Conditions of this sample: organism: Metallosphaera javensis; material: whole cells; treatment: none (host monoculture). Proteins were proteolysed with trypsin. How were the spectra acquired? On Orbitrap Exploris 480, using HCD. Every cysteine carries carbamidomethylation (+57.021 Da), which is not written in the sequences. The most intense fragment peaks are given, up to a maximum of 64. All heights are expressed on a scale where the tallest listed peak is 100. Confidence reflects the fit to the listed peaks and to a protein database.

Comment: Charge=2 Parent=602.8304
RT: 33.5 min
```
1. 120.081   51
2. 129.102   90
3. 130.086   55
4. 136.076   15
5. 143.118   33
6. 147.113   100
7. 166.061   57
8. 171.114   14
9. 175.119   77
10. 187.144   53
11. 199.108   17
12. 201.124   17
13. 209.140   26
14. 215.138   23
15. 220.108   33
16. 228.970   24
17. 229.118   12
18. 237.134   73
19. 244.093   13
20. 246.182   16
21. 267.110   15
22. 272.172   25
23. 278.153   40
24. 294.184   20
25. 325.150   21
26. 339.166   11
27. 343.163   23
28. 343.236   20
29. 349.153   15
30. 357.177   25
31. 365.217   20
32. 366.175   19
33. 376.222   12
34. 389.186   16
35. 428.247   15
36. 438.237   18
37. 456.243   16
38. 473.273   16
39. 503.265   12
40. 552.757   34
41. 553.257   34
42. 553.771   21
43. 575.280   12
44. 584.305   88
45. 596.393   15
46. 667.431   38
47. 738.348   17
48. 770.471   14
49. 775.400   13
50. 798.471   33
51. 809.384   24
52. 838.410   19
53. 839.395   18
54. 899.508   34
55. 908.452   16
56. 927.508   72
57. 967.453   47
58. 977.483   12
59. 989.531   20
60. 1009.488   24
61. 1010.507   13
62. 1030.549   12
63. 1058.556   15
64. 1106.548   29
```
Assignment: RVAGVLAMEMK
How sure: 0.99
Modified residues: none
Monoisotopic mass: 1203.6468 Da
Mass error: -0.4 ppm
Backbone bonds with an ion: 5 of 10
Precursor neutral mass: 1203.646 Da
Order taken from the database: R1-L6
Peak labels:
* 147.113 = y1+
* 278.153 = y2+
* 596.393 = b6+
* 667.431 = b7+
* 798.471 = b8+
* 927.508 = b9+
* 1058.556 = b10+
* 129.102 = y1-H2O+
* 130.086 = y1-NH3+
* 389.186 = y3-H2O+
* 1030.549 = y10-H2O+
* 770.471 = a8+